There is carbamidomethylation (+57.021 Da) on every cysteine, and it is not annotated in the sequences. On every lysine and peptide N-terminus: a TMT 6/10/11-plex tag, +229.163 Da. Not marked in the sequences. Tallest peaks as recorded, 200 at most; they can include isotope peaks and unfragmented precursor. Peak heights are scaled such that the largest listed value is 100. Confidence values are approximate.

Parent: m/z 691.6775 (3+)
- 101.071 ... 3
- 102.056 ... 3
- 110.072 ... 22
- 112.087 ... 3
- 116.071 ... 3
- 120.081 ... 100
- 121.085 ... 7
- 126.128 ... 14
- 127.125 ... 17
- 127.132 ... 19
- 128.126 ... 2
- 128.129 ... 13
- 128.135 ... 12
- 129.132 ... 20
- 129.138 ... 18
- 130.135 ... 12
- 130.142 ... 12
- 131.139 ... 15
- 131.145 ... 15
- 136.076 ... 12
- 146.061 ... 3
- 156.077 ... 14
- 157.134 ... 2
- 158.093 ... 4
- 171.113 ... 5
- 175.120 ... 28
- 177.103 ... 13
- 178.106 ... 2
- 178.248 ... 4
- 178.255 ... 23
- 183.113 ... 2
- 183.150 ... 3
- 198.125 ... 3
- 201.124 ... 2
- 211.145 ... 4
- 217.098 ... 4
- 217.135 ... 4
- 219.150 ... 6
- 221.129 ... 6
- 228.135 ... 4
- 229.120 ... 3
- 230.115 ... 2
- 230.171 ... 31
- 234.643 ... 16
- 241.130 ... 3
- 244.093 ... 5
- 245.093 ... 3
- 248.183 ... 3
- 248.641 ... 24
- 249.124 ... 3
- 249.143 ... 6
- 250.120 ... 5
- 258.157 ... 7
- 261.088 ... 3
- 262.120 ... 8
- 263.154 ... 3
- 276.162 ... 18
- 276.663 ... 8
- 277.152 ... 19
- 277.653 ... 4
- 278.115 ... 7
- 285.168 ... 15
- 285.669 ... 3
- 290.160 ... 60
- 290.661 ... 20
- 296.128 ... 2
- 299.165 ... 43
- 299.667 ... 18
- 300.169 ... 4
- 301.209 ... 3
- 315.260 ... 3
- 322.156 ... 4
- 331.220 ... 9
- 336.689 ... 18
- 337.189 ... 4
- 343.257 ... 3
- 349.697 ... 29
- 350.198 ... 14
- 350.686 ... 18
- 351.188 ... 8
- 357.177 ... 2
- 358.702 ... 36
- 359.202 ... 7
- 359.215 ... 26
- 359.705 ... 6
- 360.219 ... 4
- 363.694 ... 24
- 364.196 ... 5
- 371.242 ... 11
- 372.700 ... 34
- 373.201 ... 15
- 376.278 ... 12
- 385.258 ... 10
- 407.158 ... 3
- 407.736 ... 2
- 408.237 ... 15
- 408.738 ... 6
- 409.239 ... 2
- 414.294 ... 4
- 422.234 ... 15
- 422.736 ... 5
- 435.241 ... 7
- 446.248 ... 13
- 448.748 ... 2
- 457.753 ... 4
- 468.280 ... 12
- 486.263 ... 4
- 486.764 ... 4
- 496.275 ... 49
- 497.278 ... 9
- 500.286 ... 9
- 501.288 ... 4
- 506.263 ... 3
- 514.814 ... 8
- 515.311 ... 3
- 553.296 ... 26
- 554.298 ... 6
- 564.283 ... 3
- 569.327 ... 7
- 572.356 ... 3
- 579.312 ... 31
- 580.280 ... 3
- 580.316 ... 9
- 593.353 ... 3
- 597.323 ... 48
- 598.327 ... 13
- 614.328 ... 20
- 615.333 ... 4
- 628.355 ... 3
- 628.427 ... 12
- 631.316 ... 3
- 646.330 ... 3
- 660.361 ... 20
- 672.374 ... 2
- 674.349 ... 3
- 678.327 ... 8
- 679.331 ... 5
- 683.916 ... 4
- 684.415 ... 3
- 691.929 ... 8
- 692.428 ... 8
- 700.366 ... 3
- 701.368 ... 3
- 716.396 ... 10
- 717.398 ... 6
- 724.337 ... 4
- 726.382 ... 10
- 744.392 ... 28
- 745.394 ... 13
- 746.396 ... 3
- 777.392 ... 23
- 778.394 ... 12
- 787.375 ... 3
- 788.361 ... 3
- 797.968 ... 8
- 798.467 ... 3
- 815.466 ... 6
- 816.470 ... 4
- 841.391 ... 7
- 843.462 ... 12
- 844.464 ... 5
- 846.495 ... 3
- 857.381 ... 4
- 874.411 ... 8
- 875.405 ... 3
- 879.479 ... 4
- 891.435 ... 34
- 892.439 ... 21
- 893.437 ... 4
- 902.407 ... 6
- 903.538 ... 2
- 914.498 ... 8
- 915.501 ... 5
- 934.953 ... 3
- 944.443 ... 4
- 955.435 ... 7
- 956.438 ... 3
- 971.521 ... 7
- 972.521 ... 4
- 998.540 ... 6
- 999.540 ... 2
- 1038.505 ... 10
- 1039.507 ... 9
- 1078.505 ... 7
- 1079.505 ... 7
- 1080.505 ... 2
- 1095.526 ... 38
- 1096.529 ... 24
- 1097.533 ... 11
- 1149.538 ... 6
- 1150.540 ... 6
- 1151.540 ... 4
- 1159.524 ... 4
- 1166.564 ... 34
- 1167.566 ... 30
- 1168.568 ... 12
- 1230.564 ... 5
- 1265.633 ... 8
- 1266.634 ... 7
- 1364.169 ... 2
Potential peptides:
* EHTFVAGFNYNELM[Oxidation]R 0.99
Formula: C90[13C]4H138N23[15N]O27S
Theoretical neutral mass: 2071.9989 Da
Bond coverage: 14 of 14
Source protein: Diguanylate cyclase/phosphodiesterase with PAS/PAC sensor(S) (Dhaf_2313, B8FTB0)
Protein positions: 314-328
Species: Desulfitobacterium hafniense
Order taken from the database: none
Peak labels: 102.06 (imm. E), 110.07 (imm. H), 112.09 (imm. R-NH3), 120.08 (imm. F), 121.09 (imm. F isotope), 126.13 (tag reporter), 127.13 (tag reporter), 127.13 (tag reporter), 128.13 (tag reporter), 128.13 (tag reporter), 128.14 (tag reporter), 129.13 (tag reporter), 129.14 (tag reporter), 130.14 (tag reporter), 130.14 (tag reporter), 131.14 (tag reporter), 131.15 (tag reporter), 136.08 (imm. Y), 158.09 (y1-NH3), 171.11 (int(VA)), 175.12 (y1), 221.13 (int(TF-CO)), 228.14 (int(VAG)), 230.17 (cleaved tag), 244.09 (int(NE)), 248.64 (b2 2+), 249.12 (int(TF)), 249.14 (b2 2+ isotope), 250.12 (int(NY-CO)), 258.16 (y2-CH4SO), 262.12 (int(FN)), 278.12 (int(NY)), 290.16 (b3-H2O 2+), 290.66 (b3-H2O 2+ isotope), 299.17 (b3 2+), 299.67 (b3 2+ isotope), 300.17 (b3 2+ 2nd isotope), 322.16 (y2), 331.22 (a1), 357.18 (int(NEL)), 359.22 (b1), 360.22 (b1 isotope), 363.69 (b4-H2O 2+), 364.20 (b4-H2O 2+ isotope), 371.24 (y3-CH4SO), 372.70 (b4 2+), 373.20 (b4 2+ isotope), 407.16 (int(YNE)), 422.23 (b5 2+), 422.74 (b5 2+ isotope), 435.24 (y3), 448.75 (b6-H2O 2+), 457.75 (b6 2+), 468.28 (a2), 486.26 (b7 2+), 486.76 (b7 2+ isotope), 496.28 (b2), 497.28 (b2 isotope), 500.29 (y4-CH4SO), 501.29 (y4-CH4SO isotope), 564.28 (y4), 569.33 (a3), 579.31 (b3-H2O), 580.32 (b3-H2O isotope), 597.32 (b3), 598.33 (b3 isotope), 614.33 (y5-CH4SO), 615.33 (y5-CH4SO isotope), 678.33 (y5), 679.33 (y5 isotope), 716.40 (a4), 717.40 (a4 isotope), 726.38 (b4-H2O), 744.39 (b4), 745.39 (b4 isotope), 746.40 (b4 2nd isotope), 777.39 (y6-CH4SO), 778.39 (y6-CH4SO isotope), 815.47 (a5), 816.47 (a5 isotope), 841.39 (y6), 843.46 (b5), 844.46 (b5 isotope), 891.44 (y7-CH4SO), 892.44 (y7-CH4SO isotope), 893.44 (y7-CH4SO 2nd isotope), 914.50 (b6), 915.50 (b6 isotope), 955.44 (y7), 956.44 (y7 isotope), 971.52 (b7), 972.52 (b7 isotope), 1038.51 (y8-CH4SO), 1039.51 (y8-CH4SO isotope), 1095.53 (y9-CH4SO), 1096.53 (y9-CH4SO isotope), 1097.53 (y9-CH4SO 2nd isotope), 1159.52 (y9), 1166.56 (y10-CH4SO), 1167.57 (y10-CH4SO isotope), 1168.57 (y10-CH4SO 2nd isotope), 1230.56 (y10), 1265.63 (y11-CH4SO), 1266.63 (y11-CH4SO isotope)

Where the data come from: Biological source: Desulfitobacterium hafniense DCB-2. Sample details: strain: DCB-2; material: cells; extract: OFF-Gel peptide fraction; fraction: 05. The protein sample was treated with trypsin for digestion. Run on Orbitrap Fusion Lumos, fragmented with HCD.